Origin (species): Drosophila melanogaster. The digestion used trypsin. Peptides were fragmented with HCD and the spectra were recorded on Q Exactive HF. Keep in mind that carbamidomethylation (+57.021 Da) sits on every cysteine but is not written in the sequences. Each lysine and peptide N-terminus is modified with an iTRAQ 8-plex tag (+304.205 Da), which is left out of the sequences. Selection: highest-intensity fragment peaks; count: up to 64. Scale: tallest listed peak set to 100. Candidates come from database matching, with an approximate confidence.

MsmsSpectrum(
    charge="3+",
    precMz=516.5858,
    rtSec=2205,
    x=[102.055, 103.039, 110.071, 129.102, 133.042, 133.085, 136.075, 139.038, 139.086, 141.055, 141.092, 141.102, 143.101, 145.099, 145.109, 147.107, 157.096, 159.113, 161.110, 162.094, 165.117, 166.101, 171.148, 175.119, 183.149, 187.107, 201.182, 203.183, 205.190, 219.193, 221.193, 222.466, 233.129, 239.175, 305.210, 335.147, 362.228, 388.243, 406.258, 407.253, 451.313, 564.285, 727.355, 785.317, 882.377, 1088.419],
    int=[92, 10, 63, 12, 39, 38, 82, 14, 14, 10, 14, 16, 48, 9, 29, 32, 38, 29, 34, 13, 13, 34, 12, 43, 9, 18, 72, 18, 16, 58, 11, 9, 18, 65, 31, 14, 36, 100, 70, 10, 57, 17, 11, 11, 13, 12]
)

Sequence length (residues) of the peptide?
10 residues in total.

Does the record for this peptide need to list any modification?
Negative.

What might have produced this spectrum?
* TPYPSFSECR	99%

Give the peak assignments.
| m/z | ion |
|---|---|
| 102.055 | imm E |
| 133.042 | imm C(cam) |
| 136.075 | imm Y |
| 175.119 | y1 |
| 305.210 | cleaved tag |
| 335.147 | y2 |
| 406.258 | b1 |
| 785.317 | y6 |
| 882.377 | y7 |

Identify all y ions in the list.
y1, y2, y6 and y7.